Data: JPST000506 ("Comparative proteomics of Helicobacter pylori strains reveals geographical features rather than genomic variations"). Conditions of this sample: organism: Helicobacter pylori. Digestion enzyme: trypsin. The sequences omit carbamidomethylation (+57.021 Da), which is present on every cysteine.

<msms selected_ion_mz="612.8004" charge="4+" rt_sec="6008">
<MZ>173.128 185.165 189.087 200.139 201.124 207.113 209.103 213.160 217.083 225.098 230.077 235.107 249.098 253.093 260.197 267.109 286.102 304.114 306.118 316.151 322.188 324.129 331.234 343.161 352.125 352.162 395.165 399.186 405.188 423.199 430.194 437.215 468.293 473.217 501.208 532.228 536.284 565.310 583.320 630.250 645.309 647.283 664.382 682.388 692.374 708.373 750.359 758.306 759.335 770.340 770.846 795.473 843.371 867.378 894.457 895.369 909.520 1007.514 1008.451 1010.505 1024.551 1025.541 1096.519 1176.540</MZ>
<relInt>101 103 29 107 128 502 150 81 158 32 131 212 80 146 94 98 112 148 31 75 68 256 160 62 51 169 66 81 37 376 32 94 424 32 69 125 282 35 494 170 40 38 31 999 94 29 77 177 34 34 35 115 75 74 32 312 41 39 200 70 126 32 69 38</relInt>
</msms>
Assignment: AYEHEQHISESIN(deam)NIVDHAIK - 0.98
PTMs: deamidation on N13
Precursor error: +0.3 ppm
Matched intensity: 86%
Protein: Bacterial non-heme ferritin (ftnA, P52093)
Position in protein: 90-110
Precursor neutral mass: 2447.172 Da
Residues the ladder does not order: A1-Y2, E3-H4, S9-I12, I20-K21
Labelled peaks: 173.128 -> int. IS-28; 185.165 -> int. IV-28; 189.087 -> int. SE-28; 201.124 -> int. IS; 207.113 -> a2; 209.103 -> int. HA; 213.160 -> int. IV; 217.083 -> int. SE; 225.098 -> int. DH-28; 230.077 -> int. N(deam)N; 235.107 -> b2; 249.098 -> int. EH-18; 253.093 -> int. DH; 260.197 -> y2; 267.109 -> int. EH; 286.102 -> int. SES-18; 304.114 -> int. SES; 316.151 -> int. SIN(deam); 322.188 -> int. HAI; 324.129 -> int. DHA; 331.234 -> y3; 343.161 -> int. IN(deam)N; 352.162 -> int. VDH; 395.165 -> int. HEQ; 423.199 -> int. VDHA; 430.194 -> int. SIN(deam)N; 437.215 -> int. DHAI; 468.293 -> y4; 473.217 -> a4; 501.208 -> b4; 532.228 -> int. HEQH; 565.310 -> y5-18; 583.320 -> y5; 630.250 -> b5; 647.283 -> b11-18(2+); 664.382 -> y6-18; 682.388 -> y6; 758.306 -> b6; 770.340 -> b13(2+); 770.846 -> b13(2+) isotope; 795.473 -> y7; 867.378 -> a7; 895.369 -> b7; 909.520 -> y8; 1007.514 -> y9-17; 1008.451 -> b8; 1024.551 -> y9; 1025.541 -> y9 isotope